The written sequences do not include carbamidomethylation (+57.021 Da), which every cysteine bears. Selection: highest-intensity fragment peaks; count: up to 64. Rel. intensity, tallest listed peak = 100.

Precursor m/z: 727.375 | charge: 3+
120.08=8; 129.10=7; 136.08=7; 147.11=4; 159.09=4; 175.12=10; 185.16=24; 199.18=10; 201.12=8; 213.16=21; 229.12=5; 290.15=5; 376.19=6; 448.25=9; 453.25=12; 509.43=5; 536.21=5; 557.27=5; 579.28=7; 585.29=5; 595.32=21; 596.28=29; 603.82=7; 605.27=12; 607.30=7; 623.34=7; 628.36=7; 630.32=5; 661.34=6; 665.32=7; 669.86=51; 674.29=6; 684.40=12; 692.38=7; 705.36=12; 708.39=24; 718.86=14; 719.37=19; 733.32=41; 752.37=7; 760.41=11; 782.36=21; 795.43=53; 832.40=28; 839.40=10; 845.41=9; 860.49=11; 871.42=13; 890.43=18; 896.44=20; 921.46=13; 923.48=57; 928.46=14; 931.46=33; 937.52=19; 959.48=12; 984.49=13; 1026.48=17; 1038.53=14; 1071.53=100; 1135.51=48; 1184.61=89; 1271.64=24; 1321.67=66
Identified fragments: y1 (175.12), y2 (290.15), y4 (605.27), y5 (733.32), y6 (832.40), y7 (931.46), y9 (1135.51), y14^2 (871.42), y16^2 (984.49), b2 (213.16), y9-CH4SO (1071.53), y10-CH4SO (1184.61), y11-CH4SO (1321.67), a2 (185.16), immonium W (159.09)
Likeliest peptide: VLLLNNQHLGM[+15.9949]VVQWEDR [0.90]
Mods: oxidation on M11
Molecular formula: C96H154N28O28S
Monoisotopic mass: 2179.1208 Da
Intensity explained: 43%
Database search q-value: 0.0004

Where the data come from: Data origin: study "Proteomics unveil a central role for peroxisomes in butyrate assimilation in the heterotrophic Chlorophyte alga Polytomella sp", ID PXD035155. The biological source of the sample is Polytomella sp. SAG 198.80. The sample: strain: SAG 198.80; material: cells; medium: HBP medium with butyrate (1 gC/L); time: exponential growth phase. Protein cleavage by trypsin. Source instrument: Q Exactive HF.